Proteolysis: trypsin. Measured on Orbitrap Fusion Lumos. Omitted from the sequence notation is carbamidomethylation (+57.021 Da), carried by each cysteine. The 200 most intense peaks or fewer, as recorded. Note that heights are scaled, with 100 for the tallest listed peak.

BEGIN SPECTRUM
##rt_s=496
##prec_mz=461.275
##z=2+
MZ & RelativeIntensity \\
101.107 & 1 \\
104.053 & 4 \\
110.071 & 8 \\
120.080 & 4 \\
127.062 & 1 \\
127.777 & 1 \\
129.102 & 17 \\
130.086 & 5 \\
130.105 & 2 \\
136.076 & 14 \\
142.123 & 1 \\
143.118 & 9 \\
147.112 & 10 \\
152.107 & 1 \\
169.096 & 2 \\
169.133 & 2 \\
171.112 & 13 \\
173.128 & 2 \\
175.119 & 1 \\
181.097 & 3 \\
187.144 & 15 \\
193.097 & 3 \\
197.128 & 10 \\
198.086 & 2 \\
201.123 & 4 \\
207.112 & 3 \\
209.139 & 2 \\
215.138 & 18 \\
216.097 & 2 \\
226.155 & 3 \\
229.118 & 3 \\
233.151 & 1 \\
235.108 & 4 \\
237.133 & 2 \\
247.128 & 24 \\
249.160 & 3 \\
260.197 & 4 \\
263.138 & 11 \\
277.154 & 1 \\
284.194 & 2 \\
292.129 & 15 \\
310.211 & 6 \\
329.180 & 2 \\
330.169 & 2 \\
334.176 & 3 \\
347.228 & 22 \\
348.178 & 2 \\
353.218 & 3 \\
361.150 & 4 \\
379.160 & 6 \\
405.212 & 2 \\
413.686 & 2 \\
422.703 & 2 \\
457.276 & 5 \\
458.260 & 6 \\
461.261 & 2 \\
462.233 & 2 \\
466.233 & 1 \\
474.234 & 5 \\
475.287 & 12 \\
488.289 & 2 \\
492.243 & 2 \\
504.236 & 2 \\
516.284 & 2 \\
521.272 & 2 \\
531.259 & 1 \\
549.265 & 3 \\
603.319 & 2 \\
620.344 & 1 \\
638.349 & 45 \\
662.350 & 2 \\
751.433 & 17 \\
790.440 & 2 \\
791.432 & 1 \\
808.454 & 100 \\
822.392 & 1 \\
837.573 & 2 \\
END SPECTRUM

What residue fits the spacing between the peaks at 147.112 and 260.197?
The observed gap, 113.085, agrees with the residue mass of leucine or isoleucine (L/I), 113.084.

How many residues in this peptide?
8 residues long.

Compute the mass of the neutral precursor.
920.535 Da [(m/z − 1.00728) × 2].

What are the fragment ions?
147.112 [y1 +K] | 260.197 [y2 +L] | 347.228 [y3 +S] | 475.287 [y4 +Q] | 638.349 [y5 +Y] | 751.433 [y6 +I] | 808.454 [y7 +G] | 171.112 [b2 +IG] | 284.194 [b3 +I] | 662.350 [b6 +YQS] | 129.102 [y1-H2O] | 130.086 [y1-NH3] | 457.276 [y4-H2O] | 458.260 [y4-NH3] | 620.344 [y5-H2O] | 790.440 [y7-H2O] | 791.432 [y7-NH3] | 143.118 [a2] | 173.128 [internal SL-CO] | 198.086 [internal QS-H2O] | 201.123 [internal SL] | 216.097 [internal QS] | 249.160 [internal IY-CO] | 277.154 [internal IY] | 292.129 [internal YQ] | 329.180 [internal QSL] | 334.176 [internal GIY] | 361.150 [internal YQS-H2O] | 379.160 [internal YQS] | 405.212 [internal IYQ] | 462.233 [internal GIYQ] | 492.243 [internal IYQS] | 101.107 [Imm-K] | 136.076 [Imm-Y] | 130.105 [y1-H2O 13C]

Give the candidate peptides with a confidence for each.
IGIYQSLK 99%

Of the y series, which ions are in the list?
y1, y2, y3, y4, y5, y6 and y7.

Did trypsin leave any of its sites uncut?
Missed sites: 0.

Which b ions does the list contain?
b2, b3 and b6.

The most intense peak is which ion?
m/z 808.454 is assigned as y7, that is, the last 7 residues (GIYQSLK), charge 1+.